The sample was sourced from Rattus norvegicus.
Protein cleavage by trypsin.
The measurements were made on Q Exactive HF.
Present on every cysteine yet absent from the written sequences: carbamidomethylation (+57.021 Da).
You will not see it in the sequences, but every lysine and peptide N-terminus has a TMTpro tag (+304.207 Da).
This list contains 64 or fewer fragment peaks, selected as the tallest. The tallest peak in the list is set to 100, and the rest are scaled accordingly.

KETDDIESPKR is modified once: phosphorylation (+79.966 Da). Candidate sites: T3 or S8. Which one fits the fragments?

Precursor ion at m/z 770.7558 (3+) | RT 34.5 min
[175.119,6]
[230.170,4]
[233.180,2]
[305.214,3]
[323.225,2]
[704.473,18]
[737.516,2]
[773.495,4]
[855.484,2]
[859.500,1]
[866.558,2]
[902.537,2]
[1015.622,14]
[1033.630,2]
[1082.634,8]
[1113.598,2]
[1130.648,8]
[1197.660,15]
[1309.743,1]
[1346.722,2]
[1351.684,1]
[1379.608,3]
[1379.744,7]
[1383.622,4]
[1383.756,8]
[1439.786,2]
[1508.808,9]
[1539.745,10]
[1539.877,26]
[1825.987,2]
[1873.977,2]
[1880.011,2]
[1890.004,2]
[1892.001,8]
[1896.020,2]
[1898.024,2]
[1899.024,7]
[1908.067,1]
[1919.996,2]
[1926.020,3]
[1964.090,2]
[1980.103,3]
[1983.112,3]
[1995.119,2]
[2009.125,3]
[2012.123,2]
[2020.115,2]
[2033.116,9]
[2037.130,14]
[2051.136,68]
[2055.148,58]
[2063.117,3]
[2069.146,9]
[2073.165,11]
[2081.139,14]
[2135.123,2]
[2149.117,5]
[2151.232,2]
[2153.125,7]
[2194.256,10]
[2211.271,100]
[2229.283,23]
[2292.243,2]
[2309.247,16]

Ion evidence (b4 at 1082.634, y6 at 1113.598 and b5 at 1197.660) fits S8, not T3. The location is S8: KETDDIES[+79.9663]PKR.

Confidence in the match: 0.99
Ions assigned:
mz,ion
175.119,y1
305.214,tag ion
704.473,y3
737.516,b1
773.495,y4-H3PO4
866.558,b2
902.537,y5-H3PO4
1015.622,y6-H3PO4
1082.634,b4
1113.598,y6
1130.648,y7-H3PO4
1197.660,b5
1346.722,y9-H3PO4
1439.786,b7
1508.808,b8-H3PO4